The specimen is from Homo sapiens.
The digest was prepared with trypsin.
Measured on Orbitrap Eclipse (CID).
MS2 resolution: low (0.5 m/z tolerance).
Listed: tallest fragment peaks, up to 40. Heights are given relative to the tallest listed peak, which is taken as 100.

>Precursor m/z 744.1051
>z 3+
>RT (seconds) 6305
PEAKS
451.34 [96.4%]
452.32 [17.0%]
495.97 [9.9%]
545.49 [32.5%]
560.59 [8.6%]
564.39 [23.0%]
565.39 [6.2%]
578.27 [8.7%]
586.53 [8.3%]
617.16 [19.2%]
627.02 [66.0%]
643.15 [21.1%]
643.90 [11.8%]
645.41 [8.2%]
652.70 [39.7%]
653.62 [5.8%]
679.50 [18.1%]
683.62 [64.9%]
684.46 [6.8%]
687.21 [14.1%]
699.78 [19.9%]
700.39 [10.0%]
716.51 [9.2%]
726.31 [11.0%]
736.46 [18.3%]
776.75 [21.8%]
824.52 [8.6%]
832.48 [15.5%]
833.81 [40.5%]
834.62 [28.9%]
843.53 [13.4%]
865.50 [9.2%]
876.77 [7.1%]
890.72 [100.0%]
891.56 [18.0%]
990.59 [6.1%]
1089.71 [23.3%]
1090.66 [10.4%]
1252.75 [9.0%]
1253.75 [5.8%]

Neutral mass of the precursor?
Taking the proton mass 1.00728 off the m/z and then multiplying by 3 gives 2229.293 Da.

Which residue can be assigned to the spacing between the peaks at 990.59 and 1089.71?
The residue matching the gap of 99.12 is valine (V), residue mass 99.07.

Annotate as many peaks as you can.
451.34,y1+ +K[TMTpro]
564.39,y2+ +I
679.50,y3+ +D
736.46,y4+ +G
865.50,y5+ +E
843.53,b5+
990.59,b6+ +F
495.97,b6++
1089.71,b7+ +V
545.49,b7++
1252.75,b8+ +Y
627.02,b8++
683.62,b9++ +L
776.75,b11++ +EG
833.81,b12++ +D
890.72,b13++ +I
452.32,y1+ iso1
565.39,y2+ iso1
1090.66,b7+ iso1
1253.75,b8+ iso1

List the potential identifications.
1. [TMTpro]-NLPTIFVYLEGDIK[TMTpro]	0.99

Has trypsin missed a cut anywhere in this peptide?
The peptide contains none.